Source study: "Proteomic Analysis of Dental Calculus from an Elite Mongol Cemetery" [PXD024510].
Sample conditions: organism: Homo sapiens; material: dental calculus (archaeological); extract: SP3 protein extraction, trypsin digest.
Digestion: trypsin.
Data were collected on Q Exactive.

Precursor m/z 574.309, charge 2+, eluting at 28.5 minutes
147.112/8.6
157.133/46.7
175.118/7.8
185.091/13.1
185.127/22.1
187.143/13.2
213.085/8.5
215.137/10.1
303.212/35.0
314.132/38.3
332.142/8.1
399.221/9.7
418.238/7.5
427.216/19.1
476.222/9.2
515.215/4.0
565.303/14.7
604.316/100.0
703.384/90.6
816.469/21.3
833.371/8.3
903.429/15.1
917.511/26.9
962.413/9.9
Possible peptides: {"ETTLVWDRK": 0.99}
Mods: none
Formula: C51H82N14O16
Explained intensity: 73%
Bond coverage: 7 of 8
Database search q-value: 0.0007
Neutral mass: 1146.603 Da
Fragment ions: y1 at 147.11 | int. TL-28 at 187.14 | b2-18 at 213.09 | int. TL at 215.14 | y2 at 303.21 | b3-18 at 314.13 | b3 at 332.14 | y3 at 418.24 | b4-18 at 427.22 | precursor-18^2+ at 565.30 | y4 at 604.32 | y5 at 703.38 | y6 at 816.47 | y7 at 917.51